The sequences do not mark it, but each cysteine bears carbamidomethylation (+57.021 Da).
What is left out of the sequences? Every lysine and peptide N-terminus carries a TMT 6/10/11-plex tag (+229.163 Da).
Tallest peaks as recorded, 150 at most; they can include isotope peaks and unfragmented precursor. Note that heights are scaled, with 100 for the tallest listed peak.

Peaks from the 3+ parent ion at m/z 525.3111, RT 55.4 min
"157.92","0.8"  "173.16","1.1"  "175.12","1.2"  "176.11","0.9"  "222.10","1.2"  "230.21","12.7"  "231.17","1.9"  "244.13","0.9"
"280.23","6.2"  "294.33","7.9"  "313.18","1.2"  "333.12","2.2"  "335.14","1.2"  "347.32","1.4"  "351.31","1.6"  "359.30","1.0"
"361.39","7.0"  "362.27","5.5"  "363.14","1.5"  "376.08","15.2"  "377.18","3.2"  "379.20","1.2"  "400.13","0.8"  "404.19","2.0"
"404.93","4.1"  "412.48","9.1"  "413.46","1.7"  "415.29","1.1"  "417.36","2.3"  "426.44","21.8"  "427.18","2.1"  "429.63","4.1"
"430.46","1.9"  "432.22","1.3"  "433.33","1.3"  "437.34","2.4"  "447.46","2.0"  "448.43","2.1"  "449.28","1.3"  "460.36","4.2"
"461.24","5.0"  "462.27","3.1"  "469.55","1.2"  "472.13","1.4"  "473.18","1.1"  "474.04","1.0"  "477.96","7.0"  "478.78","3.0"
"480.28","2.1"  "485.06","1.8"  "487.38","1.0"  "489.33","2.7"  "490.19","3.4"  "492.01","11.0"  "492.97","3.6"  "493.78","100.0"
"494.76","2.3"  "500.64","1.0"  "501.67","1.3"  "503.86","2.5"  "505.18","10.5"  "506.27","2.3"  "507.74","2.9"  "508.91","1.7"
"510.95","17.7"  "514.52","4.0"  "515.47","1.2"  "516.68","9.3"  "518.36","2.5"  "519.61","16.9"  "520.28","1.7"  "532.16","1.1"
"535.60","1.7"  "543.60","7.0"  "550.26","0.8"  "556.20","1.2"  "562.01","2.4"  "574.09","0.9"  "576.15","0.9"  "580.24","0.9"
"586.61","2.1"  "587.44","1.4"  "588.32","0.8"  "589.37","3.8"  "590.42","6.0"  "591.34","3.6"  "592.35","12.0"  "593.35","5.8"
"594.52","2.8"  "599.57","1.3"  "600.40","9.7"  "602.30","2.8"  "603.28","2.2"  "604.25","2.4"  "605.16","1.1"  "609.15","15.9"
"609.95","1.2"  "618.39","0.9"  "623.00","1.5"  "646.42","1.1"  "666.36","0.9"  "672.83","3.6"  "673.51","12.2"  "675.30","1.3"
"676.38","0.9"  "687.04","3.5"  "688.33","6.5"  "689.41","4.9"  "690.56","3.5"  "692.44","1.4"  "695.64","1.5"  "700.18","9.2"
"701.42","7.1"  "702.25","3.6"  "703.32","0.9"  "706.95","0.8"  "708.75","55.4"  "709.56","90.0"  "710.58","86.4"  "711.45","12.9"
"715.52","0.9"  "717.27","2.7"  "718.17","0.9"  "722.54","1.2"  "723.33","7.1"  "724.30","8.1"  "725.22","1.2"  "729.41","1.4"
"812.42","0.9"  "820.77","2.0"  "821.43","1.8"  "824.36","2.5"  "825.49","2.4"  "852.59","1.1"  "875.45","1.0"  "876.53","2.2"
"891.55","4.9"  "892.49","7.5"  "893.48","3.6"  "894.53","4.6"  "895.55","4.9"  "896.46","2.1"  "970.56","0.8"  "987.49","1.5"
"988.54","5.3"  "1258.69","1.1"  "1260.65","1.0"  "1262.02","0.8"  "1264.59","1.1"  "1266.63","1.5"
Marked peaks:
493.78 → y6^2+
426.44 → b3^2+
519.61 → precursor-H2O^3+
376.08 → y1
592.35 → y3
492.01 → b4^2+
505.18 → y2
412.48 → y5^2+
723.33 → y4
593.35 → y3 isotope
377.18 → y1 isotope
824.36 → y5
506.27 → y2 isotope
Sequence: KYTMSEK
Assignment confidence: very strong
Modifications: only the fixed ones
Chemical formula: C62[13C]12H123N12[15N]3O19S
Cleavages seen: 6 of 6
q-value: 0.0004

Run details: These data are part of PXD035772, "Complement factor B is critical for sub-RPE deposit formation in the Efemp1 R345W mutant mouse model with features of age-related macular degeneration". Species sampled: Mus musculus. The peptides result from digestion with trypsin. These are CID spectra acquired on Orbitrap Fusion Lumos. MS2 resolution: low (0.5 m/z tolerance).